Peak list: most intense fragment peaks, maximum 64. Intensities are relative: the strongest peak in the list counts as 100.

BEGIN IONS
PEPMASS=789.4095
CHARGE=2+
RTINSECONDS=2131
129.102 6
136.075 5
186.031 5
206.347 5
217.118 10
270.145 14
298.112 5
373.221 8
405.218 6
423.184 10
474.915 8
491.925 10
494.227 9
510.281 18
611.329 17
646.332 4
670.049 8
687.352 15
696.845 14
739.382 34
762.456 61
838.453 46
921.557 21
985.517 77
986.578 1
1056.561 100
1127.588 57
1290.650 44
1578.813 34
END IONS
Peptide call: VSTYAAFVQTHRPT
Certainty: 99%
Other contenders: none in contention
Modified residues: none | Formula: C71H108N20O21 | Calculated mass: 1576.7998 Da | Cleavages seen: 10 of 13 | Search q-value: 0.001
Identified fragments: 217.118: y2, 373.221: y3, 510.281: y4, 611.329: y5, 739.382: y6, 838.453: y7, 985.517: y8, 1056.561: y9, 1127.588: y10, 1290.650: y11, 687.352: y12-18(2+), 270.145: b3-18, 423.184: internal STYA, 136.075: imm. Y

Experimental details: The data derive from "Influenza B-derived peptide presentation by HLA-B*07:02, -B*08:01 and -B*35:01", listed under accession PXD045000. Species sampled: Homo sapiens. Conditions of this sample: strain: C1R.B*07:02; material: B-lymphoblastoid cells; genotype: transfected with HLA-B*07:02; treatment: uninfected; extract: HLA class I peptides immunopurified with W6/32 antibody; fraction: pool 6. There was no protease digestion in this experiment. Source instrument: Q Exactive.